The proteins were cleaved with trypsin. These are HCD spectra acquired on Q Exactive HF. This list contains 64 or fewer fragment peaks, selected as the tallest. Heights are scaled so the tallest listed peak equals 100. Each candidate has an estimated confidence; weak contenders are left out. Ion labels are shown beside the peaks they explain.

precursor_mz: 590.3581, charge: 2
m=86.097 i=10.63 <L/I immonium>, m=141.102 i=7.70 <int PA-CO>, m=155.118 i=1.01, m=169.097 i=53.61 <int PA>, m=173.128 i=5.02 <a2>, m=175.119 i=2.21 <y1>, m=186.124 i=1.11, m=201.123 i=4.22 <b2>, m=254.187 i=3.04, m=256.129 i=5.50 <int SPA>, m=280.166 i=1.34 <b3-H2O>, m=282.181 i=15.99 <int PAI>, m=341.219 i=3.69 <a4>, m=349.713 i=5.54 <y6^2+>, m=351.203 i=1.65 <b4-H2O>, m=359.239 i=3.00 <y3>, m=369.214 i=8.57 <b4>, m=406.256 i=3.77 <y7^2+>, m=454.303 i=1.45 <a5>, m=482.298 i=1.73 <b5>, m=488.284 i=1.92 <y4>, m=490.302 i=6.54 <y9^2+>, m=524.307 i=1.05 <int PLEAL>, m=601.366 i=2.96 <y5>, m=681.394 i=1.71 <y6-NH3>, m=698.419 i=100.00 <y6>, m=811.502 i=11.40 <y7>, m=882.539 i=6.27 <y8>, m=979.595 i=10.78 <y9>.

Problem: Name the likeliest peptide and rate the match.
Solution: LSPAIPLEALR
Assignment confidence: 0.99

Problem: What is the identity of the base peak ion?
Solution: m/z 698.419: y6, the last 6 residues (PLEALR), charge 1+.

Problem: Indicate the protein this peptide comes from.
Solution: Ryanodine receptor 1 (Ryr1, E9PZQ0), residues 1800 to 1810.

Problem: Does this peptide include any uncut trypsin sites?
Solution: Count: 0.